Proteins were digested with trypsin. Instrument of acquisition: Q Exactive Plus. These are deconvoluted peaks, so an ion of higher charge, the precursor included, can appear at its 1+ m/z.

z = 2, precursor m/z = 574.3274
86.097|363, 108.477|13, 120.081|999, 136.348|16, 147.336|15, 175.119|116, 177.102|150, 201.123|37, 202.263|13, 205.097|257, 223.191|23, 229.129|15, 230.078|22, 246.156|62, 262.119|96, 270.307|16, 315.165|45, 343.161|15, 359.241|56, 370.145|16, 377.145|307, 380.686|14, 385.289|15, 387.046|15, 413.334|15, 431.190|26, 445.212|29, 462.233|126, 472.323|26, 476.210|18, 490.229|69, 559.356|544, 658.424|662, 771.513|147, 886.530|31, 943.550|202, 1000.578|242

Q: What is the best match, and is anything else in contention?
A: {"FGGDIVSLIAR": "99%"}

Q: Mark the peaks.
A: 175.119 [y1+], 246.156 [y2+], 359.241 [y3+], 472.323 [y4+], 559.356 [y5+], 658.424 [y6+], 771.513 [y7+], 886.530 [y8+], 943.550 [y9+], 1000.578 [y10+], 205.097 [b2+], 262.119 [b3+], 377.145 [b4+], 490.229 [b5+], 229.129 [y2-NH3+], 177.102 [a2+], 462.233 [a5+], 201.123 [int(SL)], 230.078 [int(GGD)], 343.161 [int(GGDI)], 86.097 [immonium L/I], 120.081 [immonium F]

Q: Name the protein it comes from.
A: Polyketide cyclase/dehydrase (NVIE_019380, A0A060HRN6), residues 109 to 119.

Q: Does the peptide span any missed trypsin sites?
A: Zero missed sites.

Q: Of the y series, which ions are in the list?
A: y1, y2, y3, y4, y5, y6, y7, y8, y9 and y10.

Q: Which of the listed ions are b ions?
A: b2, b3, b4 and b5.